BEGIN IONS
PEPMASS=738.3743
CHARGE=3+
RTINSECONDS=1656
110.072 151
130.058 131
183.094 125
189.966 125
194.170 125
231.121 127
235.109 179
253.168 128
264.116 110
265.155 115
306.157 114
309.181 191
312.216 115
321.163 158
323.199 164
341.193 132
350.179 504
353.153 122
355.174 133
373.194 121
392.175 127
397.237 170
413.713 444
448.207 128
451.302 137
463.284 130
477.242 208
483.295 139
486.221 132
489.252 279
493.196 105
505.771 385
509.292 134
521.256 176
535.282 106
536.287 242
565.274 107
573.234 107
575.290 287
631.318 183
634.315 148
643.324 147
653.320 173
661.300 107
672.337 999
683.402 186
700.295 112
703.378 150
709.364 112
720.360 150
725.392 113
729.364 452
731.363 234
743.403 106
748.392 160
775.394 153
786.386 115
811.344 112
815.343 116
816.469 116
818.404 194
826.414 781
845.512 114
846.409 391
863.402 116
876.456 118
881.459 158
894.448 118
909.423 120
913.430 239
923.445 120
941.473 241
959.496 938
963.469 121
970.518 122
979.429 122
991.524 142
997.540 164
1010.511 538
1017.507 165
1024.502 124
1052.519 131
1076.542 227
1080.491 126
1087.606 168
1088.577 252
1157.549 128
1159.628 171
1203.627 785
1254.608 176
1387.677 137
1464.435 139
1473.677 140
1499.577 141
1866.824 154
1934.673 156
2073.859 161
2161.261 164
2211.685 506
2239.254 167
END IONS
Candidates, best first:
  DPLPAHSGALPFPSPGPPQPPH (confidence 90%)
Chemical formula: C103H149N27O28 | Matched intensity: 38% | Protein match: Tyrosine-protein phosphatase non-receptor type 23 (PTPN23, Q9H3S7) | Position in protein: 1025-1046
Ion assignments: y3 = 350.179, y5 = 575.290, y6 = 672.337, y7 = 729.364, y8 = 826.414, y8(2+) = 413.713, y10 = 1010.511, y12 = 1254.608, y15(2+) = 748.392, b6 = 631.318, b9 = 846.409, b10 = 959.496, b12 = 1203.627, b14 = 1387.677, b10-H2O = 941.473, internal PAH = 306.157, internal AHSG = 353.153, internal PGPPQ = 477.242, Imm-H = 110.072

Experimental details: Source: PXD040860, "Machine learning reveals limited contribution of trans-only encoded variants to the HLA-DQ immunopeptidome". Sample organism: Homo sapiens. The peptides were measured without protease digestion. Spectrometer: TripleTOF 5600.